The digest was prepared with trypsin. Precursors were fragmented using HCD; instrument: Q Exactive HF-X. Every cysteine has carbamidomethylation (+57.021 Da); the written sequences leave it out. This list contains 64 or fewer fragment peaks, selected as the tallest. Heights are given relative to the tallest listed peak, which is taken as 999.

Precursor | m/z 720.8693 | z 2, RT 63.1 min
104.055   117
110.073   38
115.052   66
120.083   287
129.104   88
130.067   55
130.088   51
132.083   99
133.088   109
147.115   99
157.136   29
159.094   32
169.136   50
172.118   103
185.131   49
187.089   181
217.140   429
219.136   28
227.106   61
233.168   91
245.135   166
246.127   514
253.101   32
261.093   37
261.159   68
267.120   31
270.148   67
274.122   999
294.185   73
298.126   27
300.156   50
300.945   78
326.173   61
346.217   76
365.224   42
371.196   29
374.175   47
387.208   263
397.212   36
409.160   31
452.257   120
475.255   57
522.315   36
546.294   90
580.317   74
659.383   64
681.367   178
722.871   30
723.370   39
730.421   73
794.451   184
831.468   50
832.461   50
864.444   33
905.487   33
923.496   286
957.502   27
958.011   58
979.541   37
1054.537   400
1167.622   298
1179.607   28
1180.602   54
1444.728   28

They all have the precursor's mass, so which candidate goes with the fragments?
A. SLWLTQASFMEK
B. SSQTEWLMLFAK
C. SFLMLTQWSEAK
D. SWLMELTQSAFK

(D)
Matches among the b and y ions: 3 for A, 2 for B, 1 for C and 12 for D.

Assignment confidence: fairly high
Identified fragments: 147.12 (y1), 294.19 (y2), 365.22 (y3), 452.26 (y4), 580.32 (y5), 681.37 (y6), 794.45 (y7), 923.50 (y8), 1054.54 (y9), 1167.62 (y10), 274.12 (b2), 387.21 (b3), 129.10 (y1-H2O), 130.09 (y1-NH3), 905.49 (y8-H2O), 246.13 (a2), 261.09 (int(ME)), 104.06 (M immonium), 120.08 (F immonium), 159.09 (W immonium)
Apparently also in the isolation window: MLADIAVHDAAAFTALAEQAK, 3+, precursor 719.71. Ions: 245.14 (b2), 475.26 (y4), 546.29 (y5), 659.38 (y6), 730.42 (y7), 831.47 (y8)